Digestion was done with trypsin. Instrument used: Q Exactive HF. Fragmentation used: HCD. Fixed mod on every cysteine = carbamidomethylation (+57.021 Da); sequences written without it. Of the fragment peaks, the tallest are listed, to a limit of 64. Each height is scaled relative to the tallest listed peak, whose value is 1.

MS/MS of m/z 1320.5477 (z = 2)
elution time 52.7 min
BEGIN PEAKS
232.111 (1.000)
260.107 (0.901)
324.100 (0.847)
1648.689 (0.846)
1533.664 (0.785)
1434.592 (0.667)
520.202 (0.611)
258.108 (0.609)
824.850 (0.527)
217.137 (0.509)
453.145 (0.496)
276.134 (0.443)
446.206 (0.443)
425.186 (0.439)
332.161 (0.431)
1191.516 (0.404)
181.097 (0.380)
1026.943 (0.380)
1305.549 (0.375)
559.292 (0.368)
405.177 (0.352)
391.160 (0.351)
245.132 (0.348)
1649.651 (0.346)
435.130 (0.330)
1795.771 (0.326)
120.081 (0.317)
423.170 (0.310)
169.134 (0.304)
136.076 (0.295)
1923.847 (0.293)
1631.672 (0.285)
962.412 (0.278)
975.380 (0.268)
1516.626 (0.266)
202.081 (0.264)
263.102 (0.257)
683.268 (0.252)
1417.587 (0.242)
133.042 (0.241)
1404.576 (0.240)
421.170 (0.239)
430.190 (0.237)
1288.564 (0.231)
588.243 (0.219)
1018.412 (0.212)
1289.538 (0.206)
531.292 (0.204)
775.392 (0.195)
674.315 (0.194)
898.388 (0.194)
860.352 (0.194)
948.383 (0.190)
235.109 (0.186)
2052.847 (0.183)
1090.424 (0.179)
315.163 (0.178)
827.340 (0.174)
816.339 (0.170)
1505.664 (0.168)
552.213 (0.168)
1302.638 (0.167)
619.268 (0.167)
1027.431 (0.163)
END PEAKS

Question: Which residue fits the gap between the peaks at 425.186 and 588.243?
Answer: The two peaks differ by 163.057; this matches tyrosine (Y), residue mass 163.063.

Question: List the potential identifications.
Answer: LMSNLDCNKDNEVDFQEYCVF
Probability correct: 99%
Alternatives: none

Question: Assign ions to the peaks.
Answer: 232.11 = internal CV-CO, 260.11 = internal CV, 324.10 = internal YC, 1648.69 = b14, 1533.66 = b13, 1434.59 = b12, 520.20 = internal DFQE, 258.11 = internal QE, 824.85 = b14^2, 217.14 = a2, 453.15 = internal EYC, 276.13 = internal FQ, 446.21 = b4, 425.19 = y3, 332.16 = b3, 1191.52 = b10, 1026.94 = b17^2, 1305.55 = b11, 559.29 = b5, 405.18 = internal FQE, 391.16 = internal DFQ, 245.13 = b2, 435.13 = internal EYC-H2O, 1795.77 = b15, 120.08 = imm. F, 423.17 = internal YCV, 136.08 = imm. Y, 1923.85 = b16, 1631.67 = b14-NH3, 962.41 = b16^2, 975.38 = y7-NH3, 1516.63 = b13-NH3, 202.08 = internal SN, 263.10 = internal DF, 1417.59 = b12-NH3, 133.04 = imm. C(cam), 421.17 = internal QEY, 430.19 = internal SNLD, 588.24 = y4, 1018.41 = b17-NH3^2, 531.29 = a5, 674.32 = b6, 898.39 = b15^2, 948.38 = b8, 235.11 = internal DF-CO, 2052.85 = b17, 1090.42 = y8-NH3, 827.34 = y6-H2O, 816.34 = b7-H2O, 1505.66 = a13, 552.21 = internal EYCV

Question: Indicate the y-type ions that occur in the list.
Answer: y3 and y4.

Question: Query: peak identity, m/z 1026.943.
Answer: The signal at m/z 1026.943 is annotated b17^2: the first 17 residues (LMSNLDCNKDNEVDFQE), charge 2+.

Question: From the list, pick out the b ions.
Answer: b2, b3, b4, b5, b6, b8, b10, b11, b12, b13, b14, b15, b16 and b17.

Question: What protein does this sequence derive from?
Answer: Protein S100-A4 (S100A4, P35466), residues 58 to 78.